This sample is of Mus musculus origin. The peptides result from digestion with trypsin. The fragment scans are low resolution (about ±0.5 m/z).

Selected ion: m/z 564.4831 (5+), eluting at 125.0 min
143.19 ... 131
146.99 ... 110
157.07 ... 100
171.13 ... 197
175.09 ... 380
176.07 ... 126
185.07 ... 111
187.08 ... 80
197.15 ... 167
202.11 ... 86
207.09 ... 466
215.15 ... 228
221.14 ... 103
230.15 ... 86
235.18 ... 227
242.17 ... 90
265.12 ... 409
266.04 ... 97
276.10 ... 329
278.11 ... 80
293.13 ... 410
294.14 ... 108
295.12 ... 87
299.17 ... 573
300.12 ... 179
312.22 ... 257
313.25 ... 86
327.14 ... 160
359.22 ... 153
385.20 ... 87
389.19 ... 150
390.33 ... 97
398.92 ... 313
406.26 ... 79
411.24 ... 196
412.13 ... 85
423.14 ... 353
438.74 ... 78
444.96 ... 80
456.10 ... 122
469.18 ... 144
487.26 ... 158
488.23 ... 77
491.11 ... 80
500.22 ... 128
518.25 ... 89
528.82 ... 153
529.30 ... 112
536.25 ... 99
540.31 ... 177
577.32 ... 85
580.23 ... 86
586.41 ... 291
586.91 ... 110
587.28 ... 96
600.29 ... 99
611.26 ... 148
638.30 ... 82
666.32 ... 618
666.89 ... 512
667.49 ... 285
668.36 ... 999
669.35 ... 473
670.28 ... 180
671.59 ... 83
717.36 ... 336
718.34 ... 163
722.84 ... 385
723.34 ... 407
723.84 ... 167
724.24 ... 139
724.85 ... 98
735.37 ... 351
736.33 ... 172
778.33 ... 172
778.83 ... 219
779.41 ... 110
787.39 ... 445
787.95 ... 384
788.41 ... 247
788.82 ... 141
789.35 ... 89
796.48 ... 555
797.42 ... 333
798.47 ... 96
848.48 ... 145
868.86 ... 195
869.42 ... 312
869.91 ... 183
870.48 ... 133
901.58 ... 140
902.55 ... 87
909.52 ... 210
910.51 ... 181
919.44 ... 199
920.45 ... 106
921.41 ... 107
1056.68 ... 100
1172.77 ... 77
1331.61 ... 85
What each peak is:
157.07  y1-H2O or y2++
175.09  y1
221.14  a2
312.22  y2
359.22  b3-H2O
398.92  y7++
411.24  y3
528.82  y9++
540.31  y4
577.32  b5
586.41  y10++
611.26  y5
666.32  y11++
668.36  y6
669.35  y6 isotope
717.36  b7-H2O
723.34  y12++
735.37  b7
736.33  b7 isotope
787.39  y13++
796.48  y7
797.42  y7 isotope
848.48  b8
868.86  y14++
909.52  y8
919.44  b9
920.45  b9 isotope
1056.68  y9
1331.61  y11
Peptide call: FTKEAGTLAYYEIC[Carbamidomethyl]DFLKGAEVHR, probability 0.99
Elemental formula: C128H192N32O38S | Theoretical neutral mass: 2817.3796 Da | Precursor error: -0.2 ppm | Backbone bonds with an ion: 18 of 23 | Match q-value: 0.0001 | Protein match: Chitinase-3-like protein 1 (Chi3l1, Q61362) | Position in protein: 296-319 | Species: Mus musculus | Measured neutral mass: 2817.379 Da | Residues whose order the peaks leave open: F1-A5, G6-T7